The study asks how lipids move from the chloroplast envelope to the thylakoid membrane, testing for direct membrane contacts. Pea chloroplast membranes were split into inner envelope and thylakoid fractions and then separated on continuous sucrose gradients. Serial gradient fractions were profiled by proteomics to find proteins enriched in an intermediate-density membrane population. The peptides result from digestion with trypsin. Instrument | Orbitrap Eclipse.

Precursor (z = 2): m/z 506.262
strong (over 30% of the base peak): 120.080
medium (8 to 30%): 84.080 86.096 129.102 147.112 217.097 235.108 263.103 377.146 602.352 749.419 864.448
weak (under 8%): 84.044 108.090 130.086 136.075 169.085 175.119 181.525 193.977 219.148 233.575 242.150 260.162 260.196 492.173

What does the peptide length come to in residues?
Number of residues: 8.

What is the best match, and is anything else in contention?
{"FDFNDLLK": "99%"}

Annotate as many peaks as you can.
147.112 is y1 | 260.196 is y2 | 602.352 is y5 | 749.419 is y6 | 864.448 is y7 | 263.103 is b2 | 129.102 is y1-18 | 130.086 is y1-17 | 235.108 is a2 | 377.146 is int(DFN) | 492.173 is int(DFND) | 84.080 is immonium K-17 | 86.096 is immonium L/I | 120.080 is immonium F

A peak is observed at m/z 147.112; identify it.
Ion y1 is the peak at m/z 147.112: the last residue (K), charge 1+.

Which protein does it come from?
signal-recognition-particle GTPase (KIW84_031312, A0A9D4XQV9, Pisum sativum), residues 398 to 405 (other genes whose proteins hold it: 2).